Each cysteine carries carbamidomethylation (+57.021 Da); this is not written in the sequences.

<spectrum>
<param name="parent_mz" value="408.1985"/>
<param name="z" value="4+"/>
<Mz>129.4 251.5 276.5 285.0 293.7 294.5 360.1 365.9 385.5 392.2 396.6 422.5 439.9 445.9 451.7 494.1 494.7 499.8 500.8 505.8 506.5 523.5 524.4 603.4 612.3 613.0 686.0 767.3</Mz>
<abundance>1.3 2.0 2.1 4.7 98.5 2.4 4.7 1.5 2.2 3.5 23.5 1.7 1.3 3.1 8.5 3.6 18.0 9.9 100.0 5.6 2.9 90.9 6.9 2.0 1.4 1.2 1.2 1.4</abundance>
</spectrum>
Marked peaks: 293.7 -> y4++, 451.7 -> y10+++, 523.5 -> b8++, 392.2 -> b6-H2O++, 494.7 -> y11-NH3+++ or y11-H2O+++
Plausible peptides:
1. MFKEQHEDYKFK [almost certain, 99%]
PTMs: none | Molecular formula: C75H108N18O21S | Calculated monoisotopic mass: 1628.7657 Da | Precursor error: -0.5 ppm | Bonds covered: 2 of 11 | Protein match: Ferredoxin--NADP reductase (petH, P31973) | Observed mass: 1628.765 Da | Order not fixed by the main ion series: M1-F2, K3-D8, Y9-K12

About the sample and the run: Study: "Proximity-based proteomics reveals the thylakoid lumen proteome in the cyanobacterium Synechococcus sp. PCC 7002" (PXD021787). The study covers Synechococcus sp. and Picosynechococcus sp. PCC 7002. The peptides come from proteins digested with trypsin. Tandem mass spectra were obtained on Q Exactive HF-X. Fragment tolerance: 0.5 m/z.